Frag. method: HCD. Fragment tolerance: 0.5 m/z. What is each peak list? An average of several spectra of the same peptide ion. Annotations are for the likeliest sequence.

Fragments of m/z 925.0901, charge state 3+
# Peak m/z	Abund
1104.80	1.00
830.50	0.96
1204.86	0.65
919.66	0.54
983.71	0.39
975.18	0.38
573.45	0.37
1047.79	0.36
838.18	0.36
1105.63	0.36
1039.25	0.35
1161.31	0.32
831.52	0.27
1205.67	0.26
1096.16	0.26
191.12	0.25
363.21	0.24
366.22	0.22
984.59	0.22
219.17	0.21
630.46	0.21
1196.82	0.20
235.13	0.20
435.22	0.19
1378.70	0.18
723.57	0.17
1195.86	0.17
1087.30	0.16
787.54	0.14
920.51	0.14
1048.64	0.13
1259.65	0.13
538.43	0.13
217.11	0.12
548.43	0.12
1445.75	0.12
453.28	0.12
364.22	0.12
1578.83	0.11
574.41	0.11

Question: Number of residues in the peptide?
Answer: Length: 24 residues.

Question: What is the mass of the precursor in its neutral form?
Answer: First m/z − 1.00728, then × 3: 2772.248 Da.

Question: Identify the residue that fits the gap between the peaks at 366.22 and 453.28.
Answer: Here the gap is 87.06, a match for serine (S) with its residue mass of 87.03.

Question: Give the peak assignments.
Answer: 1104.80 [y19(2+)]; 830.50 [y7]; 1204.86 [y21(2+)]; 919.66 [y16(2+)]; 983.71 [y17(2+)]; 573.45 [y5]; 1047.79 [y18(2+)]; 838.18 [y15(2+)]; 1161.31 [y20(2+)]; 831.52 [y7+i]; 191.12 [a2]; 363.21 [y3]; 366.22 [b3]; 219.17 [b2]; 630.46 [y11(2+)]; 435.22 [b4-18]; 723.57 [y13(2+)]; 1195.86 [y21-18(2+)]; 787.54 [y14(2+)]; 1259.65 [y11]; 538.43 [a5]; 1445.75 [y13]; 453.28 [b4]; 574.41 [y5+i]

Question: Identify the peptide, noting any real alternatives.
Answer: AFM[Oxidation]SLNQQYTQADASRDPC[Carbamidomethyl]PLSEK, 99%